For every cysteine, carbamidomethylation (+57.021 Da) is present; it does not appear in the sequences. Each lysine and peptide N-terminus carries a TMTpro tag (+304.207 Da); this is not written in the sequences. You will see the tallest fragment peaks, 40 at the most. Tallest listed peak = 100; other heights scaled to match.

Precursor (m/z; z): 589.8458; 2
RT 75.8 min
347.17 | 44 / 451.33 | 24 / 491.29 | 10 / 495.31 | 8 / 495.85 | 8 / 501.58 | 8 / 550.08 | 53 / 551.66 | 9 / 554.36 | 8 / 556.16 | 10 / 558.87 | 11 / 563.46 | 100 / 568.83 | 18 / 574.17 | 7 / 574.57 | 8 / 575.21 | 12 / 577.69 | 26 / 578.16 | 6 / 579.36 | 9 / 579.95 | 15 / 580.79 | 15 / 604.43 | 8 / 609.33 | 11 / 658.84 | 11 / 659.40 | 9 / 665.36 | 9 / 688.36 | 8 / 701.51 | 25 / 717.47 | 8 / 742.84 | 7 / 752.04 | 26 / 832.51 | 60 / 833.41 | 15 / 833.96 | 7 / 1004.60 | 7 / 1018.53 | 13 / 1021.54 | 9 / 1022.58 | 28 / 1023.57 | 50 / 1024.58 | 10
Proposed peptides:
  WIIDATR	0.99
Modified residues: only the fixed ones
Chemical formula: C48[13C]7H88N12[15N]2O14
Precursor mass error: -0.8 ppm
Bonds covered: 5 of 6
Order taken from the database: A5-T6
Annotated peaks: b4 = 832.51; y3 = 347.17; parent-H2O++ = 580.79; b4 isotope = 833.41; y5 = 575.21; b1 = 491.29; y6 = 688.36; b2 = 604.43; b3 = 717.47; b6 = 1004.60

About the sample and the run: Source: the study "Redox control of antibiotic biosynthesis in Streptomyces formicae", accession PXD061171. Sample source (organism): Streptomyces formicae. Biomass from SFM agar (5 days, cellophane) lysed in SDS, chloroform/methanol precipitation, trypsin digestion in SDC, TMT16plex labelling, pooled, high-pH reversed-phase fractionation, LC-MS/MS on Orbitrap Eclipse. The sample: material: whole-cell biomass; medium: SFM agar; time: 5 days growth. The proteins underwent trypsin digestion. Instrument: Orbitrap Eclipse; fragmentation: CID. Fragment m/z values are accurate only to about 0.5.